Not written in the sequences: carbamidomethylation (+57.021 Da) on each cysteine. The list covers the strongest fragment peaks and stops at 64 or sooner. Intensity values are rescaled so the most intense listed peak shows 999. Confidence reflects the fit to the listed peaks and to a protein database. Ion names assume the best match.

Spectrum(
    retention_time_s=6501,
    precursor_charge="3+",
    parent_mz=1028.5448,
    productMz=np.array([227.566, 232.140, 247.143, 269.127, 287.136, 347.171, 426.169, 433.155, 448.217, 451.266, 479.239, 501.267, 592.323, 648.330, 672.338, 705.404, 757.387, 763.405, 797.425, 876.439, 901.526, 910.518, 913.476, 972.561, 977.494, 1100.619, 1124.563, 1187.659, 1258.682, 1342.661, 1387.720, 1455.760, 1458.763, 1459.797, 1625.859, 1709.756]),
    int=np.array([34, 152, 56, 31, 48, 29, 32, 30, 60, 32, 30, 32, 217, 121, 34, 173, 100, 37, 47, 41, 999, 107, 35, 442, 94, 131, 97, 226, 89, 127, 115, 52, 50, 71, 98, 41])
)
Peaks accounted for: 592.32 -> y5 | 705.40 -> y6 +I | 901.53 -> y8 +PV | 451.27 -> y8²⁺ | 972.56 -> y9 +A | 1100.62 -> y10 +Q | 1187.66 -> y11 +S | 1258.68 -> y12 +A | 1387.72 -> y13 +E | 1458.76 -> y14 +A | 797.43 -> b8 | 910.52 -> b9 +I | 1342.66 -> b13 | 1455.76 -> b14 +I | 1625.86 -> b16 +GL | 913.48 -> b18²⁺ +AE | 287.14 -> ASQ internal | 433.16 -> TESD internal
First choice: VLHYGVGAITESDIGLAEASQAPVIGFNVR (0.90)
Theoretical neutral mass: 3082.6087 Da
Species: Paracoccus denitrificans

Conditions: Taxon: Paracoccus denitrificans PD1222. Sample conditions: strain: PD1222; material: cells; time: mid-exponential phase; extract: SDS lysate, tryptic peptides (SP3). Digest: trypsin. What were the spectra measured on? Q Exactive.